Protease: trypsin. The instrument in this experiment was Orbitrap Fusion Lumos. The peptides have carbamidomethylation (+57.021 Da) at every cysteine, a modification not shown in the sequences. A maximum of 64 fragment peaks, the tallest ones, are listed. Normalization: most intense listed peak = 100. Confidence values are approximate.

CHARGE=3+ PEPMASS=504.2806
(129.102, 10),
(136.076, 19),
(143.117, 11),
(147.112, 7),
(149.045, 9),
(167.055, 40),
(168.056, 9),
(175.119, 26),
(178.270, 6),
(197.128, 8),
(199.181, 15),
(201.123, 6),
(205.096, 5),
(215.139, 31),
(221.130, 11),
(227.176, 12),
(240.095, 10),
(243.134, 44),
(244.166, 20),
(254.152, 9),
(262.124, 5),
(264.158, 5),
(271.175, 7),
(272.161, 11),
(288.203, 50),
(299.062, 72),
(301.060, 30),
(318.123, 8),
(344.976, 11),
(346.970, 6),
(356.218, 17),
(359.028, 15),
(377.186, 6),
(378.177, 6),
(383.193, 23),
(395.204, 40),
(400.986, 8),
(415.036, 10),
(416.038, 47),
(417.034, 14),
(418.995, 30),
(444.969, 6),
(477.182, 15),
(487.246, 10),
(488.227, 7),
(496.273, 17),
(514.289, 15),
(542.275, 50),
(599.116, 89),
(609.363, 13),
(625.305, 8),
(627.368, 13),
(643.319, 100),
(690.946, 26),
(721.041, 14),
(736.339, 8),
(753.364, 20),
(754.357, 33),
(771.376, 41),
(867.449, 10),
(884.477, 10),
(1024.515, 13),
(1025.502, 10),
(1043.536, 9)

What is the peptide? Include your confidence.
LELLSALQTFGYR
Confidence: very strong, 99%
Could also be: none close

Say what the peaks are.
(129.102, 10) unknown,
(136.076, 19) imm. Y,
(143.117, 11) unknown,
(147.112, 7) unknown,
(149.045, 9) unknown,
(167.055, 40) unknown,
(168.056, 9) unknown,
(175.119, 26) y1,
(178.270, 6) unknown,
(197.128, 8) unknown,
(199.181, 15) int(LL-CO),
(201.123, 6) int(LS),
(205.096, 5) int(FG),
(215.139, 31) a2,
(221.130, 11) unknown,
(227.176, 12) int(LL),
(240.095, 10) unknown,
(243.134, 44) b2,
(244.166, 20) unknown,
(254.152, 9) int(LSA-H2O),
(262.124, 5) unknown,
(264.158, 5) unknown,
(271.175, 7) unknown,
(272.161, 11) int(LSA),
(288.203, 50) unknown,
(299.062, 72) unknown,
(301.060, 30) unknown,
(318.123, 8) unknown,
(344.976, 11) unknown,
(346.970, 6) unknown,
(356.218, 17) b3,
(359.028, 15) unknown,
(377.186, 6) y6-H2O++,
(378.177, 6) y3-NH3,
(383.193, 23) unknown,
(395.204, 40) y3,
(400.986, 8) unknown,
(415.036, 10) unknown,
(416.038, 47) unknown,
(417.034, 14) unknown,
(418.995, 30) unknown,
(444.969, 6) unknown,
(477.182, 15) unknown,
(487.246, 10) unknown,
(488.227, 7) unknown,
(496.273, 17) unknown,
(514.289, 15) unknown,
(542.275, 50) y4,
(599.116, 89) unknown,
(609.363, 13) b6-H2O,
(625.305, 8) y5-H2O,
(627.368, 13) b6,
(643.319, 100) y5,
(690.946, 26) unknown,
(721.041, 14) unknown,
(736.339, 8) unknown,
(753.364, 20) y6-H2O,
(754.357, 33) y6-NH3,
(771.376, 41) y6,
(867.449, 10) unknown,
(884.477, 10) unknown,
(1024.515, 13) y9-H2O,
(1025.502, 10) y9-NH3,
(1043.536, 9) unknown

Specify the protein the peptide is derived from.
EF-hand domain-containing protein (g.16952, A0A1B6EK53, Cuerna arida), residues 57 to 69; number of other genes with the same peptide: 2.

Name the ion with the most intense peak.
The ion y5 gives the peak at m/z 643.319; it corresponds to the last 5 residues (TFGYR), charge 1+.